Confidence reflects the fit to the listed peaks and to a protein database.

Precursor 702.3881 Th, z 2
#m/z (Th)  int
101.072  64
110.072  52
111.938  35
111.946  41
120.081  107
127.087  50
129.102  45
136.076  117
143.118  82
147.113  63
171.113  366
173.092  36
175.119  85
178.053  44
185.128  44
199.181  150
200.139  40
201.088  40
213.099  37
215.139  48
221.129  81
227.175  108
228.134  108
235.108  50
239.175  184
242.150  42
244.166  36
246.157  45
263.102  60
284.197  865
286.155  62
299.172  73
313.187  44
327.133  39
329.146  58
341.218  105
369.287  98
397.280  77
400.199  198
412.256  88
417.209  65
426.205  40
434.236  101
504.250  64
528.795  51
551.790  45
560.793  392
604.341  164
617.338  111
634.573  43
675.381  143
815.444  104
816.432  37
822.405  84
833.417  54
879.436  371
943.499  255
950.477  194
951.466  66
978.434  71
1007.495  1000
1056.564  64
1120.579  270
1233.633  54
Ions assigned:
143.118 a2
171.113 b2
173.092 TA internal
175.119 y1
185.128 AI internal
199.181 II-CO internal
227.175 II internal
242.150 IGA internal
246.157 y2
284.197 b3
299.172 IGAG internal
369.287 a4
397.280 b4
417.209 y4-NH3
434.236 y4
504.250 y11^2
528.795 y12-CH4SO^2
551.790 y12-H2O^2
560.793 y12^2
604.341 y6
617.338 y13^2
675.381 y7
879.436 y9
943.499 y11-CH4SO
950.477 y10
1007.495 y11
1120.579 y12
Likeliest peptide: VAIIGAGM(+15.99)AGLSTAR
Est. probability: 99%
Theoretical neutral mass: 1402.7602 Da
Error: +1.0 ppm
Explained intensity: 68%
Backbone bonds with an ion: 10 of 14
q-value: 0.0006
Organism: Pristionchus pacificus

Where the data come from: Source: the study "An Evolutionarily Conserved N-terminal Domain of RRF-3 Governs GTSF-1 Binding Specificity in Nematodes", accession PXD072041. The study covers Caenorhabditis briggsae and Pristionchus pacificus. The sample: material: whole animals (gravid adults); genotype: wild type; treatment: IgG control (rabbit IgG); time: adult; extract: immunoprecipitation. Proteolytic enzyme: trypsin. Fragmentation was carried out by HCD, with Q Exactive Plus as the instrument.